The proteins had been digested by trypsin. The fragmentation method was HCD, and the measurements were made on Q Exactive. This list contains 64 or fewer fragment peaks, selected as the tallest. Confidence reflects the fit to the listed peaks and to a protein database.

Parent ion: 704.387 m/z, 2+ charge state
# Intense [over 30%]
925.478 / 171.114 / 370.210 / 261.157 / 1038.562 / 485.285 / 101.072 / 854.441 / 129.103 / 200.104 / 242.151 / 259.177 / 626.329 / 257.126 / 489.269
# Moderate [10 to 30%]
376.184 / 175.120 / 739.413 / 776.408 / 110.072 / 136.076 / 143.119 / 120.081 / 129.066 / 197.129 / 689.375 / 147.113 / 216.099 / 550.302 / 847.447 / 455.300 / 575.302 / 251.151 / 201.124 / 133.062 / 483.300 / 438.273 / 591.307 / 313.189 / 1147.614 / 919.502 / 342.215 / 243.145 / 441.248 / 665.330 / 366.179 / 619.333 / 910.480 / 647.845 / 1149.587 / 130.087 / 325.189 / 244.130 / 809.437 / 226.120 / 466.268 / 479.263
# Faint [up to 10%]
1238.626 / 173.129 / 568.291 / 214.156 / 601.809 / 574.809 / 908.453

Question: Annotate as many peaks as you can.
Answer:
147.113 → y1 +K
261.157 → y2 +N
376.184 → y3 +D
489.269 → y4 +L
626.329 → y5 +H
739.413 → y6 +L
854.441 → y7 +D
925.478 → y8 +A
1038.562 → y9 +L
619.333 → y11++ +AQ
647.845 → y12++ +G
171.114 → b2 +LG
242.151 → b3 +A
370.210 → b4 +Q
483.300 → b5 +L
919.502 → b9
1147.614 → b11 +LD
129.103 → y1-H2O
130.087 → y1-NH3
243.145 → y2-H2O
244.130 → y2-NH3
908.453 → y8-NH3
1149.587 → y10-NH3
574.809 → y10-H2O++
575.302 → y10-NH3++
466.268 → b5-NH3
143.119 → a2
214.156 → a3
342.215 → a4
455.300 → a5
129.066 → internal GA
200.104 → internal AQ
251.151 → internal LH
257.126 → internal GAQ
313.189 → internal AQL
366.179 → internal DLH
479.263 → internal DLHL
101.072 → immonium Q
110.072 → immonium H

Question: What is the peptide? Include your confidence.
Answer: LGAQLADLHLDNK - 99%

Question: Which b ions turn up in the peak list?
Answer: b2, b3, b4, b5, b9 and b11.

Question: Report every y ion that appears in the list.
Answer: y1, y2, y3, y4, y5, y6, y7, y8, y9, y11 and y12.